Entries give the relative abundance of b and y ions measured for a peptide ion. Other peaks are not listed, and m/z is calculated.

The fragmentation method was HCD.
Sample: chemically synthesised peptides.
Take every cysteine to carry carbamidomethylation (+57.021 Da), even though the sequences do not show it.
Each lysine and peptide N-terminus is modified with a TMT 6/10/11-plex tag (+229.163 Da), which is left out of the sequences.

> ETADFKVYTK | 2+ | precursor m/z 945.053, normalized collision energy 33
359.21; 21 "b1" | 376.28; 52 "y1" | 460.26; 15 "b2" | 477.32; 20 "y2" | 531.30; 12 "b3" | 622.39; 100 "y6(2+)"
625.36; 12 "b7(2+)" | 640.39; 25 "y3" | 646.32; 57 "b4" | 679.91; 8 "y7(2+)" | 706.89; 9 "b8(2+)" | 715.43; 7 "y8(2+)"
739.46; 16 "y4" | 757.42; 14 "b9(2+)" | 765.95; 33 "y9(2+)" | 793.39; 8 "b5" | 1096.71; 8 "y5" | 1150.65; 18 "b6"
1243.78; 39 "y6" | 1249.72; 13 "b7" | 1513.83; 10 "b9"

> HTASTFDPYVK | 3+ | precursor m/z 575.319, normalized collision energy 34
270.16; 6 "b3(2+)" | 313.68; 12 "b4(2+)" | 367.23; 12 "b1" | 368.23; 50 "y4(2+)" | 376.28; 81 "y1" | 468.28; 12 "b2"
475.34; 100 "y2" | 495.25; 56 "b7(2+)" | 539.31; 25 "b3" | 626.35; 19 "b4" | 638.41; 50 "y3" | 727.39; 19 "b5"
735.46; 88 "y4" | 850.49; 6 "y5" | 874.46; 6 "b6" | 989.49; 56 "b7"

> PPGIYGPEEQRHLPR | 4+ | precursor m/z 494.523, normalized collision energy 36
175.12; 11 "y1" | 272.17; 13 "y2" | 327.22; 4 "b1" | 385.26; 5 "y3" | 387.88; 18 "y9(3+)" | 403.74; 15 "y6(2+)"
406.88; 5 "y10(3+)" | 461.24; 1 "y11(3+)" | 468.26; 14 "y7(2+)" | 481.30; 100 "b3" | 522.31; 10 "y4" | 532.78; 18 "y8(2+)"
581.31; 50 "y9(2+)" | 594.38; 79 "b4" | 609.82; 97 "y10(2+)" | 691.35; 62 "y11(2+)" | 747.89; 1 "y12(2+)" | 757.44; 4 "b5"
776.40; 4 "y13(2+)" | 814.47; 3 "b6"